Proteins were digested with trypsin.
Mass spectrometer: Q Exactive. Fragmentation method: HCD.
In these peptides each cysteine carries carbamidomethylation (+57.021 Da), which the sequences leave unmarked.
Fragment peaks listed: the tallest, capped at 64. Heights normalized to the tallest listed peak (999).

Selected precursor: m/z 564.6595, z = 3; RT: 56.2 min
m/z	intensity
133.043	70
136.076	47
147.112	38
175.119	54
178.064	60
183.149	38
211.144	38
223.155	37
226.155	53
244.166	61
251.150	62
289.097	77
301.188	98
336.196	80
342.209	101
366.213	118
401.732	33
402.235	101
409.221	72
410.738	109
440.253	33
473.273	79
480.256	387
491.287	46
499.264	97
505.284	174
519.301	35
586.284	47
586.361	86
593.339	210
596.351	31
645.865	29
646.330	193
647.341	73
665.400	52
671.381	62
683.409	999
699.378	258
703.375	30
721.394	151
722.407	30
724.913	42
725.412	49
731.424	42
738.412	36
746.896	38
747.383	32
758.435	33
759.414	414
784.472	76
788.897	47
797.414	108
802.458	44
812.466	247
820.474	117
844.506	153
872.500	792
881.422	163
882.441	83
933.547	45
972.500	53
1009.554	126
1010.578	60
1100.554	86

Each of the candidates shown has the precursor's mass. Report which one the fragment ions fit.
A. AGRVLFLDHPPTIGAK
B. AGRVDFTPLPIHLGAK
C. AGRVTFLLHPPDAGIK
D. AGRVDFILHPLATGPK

AGRVDFILHPLATGPK, labeled D.

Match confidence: secure, 99%
What each peak is: 147.112 y1, 244.166 y2, 301.188 y3, 402.235 y4, 473.273 y5, 586.361 y6, 683.409 y7, 342.209 y7²⁺, 820.474 y8, 410.738 y8²⁺, 933.547 y9, 499.264 b5, 646.330 b6, 759.414 b7, 872.500 b8, 1009.554 b9, 505.284 b9²⁺, 645.865 b12²⁺, 724.913 b14²⁺, 226.155 y2-H2O, 665.400 y7-H2O, 802.458 y8-H2O, 401.732 y8-H2O²⁺, 731.424 a7, 844.506 a8, 183.149 internal PL-CO, 211.144 internal PL, 223.155 internal LH-CO, 251.150 internal LH, 440.253 internal PLATG, 725.412 b14²⁺ iso1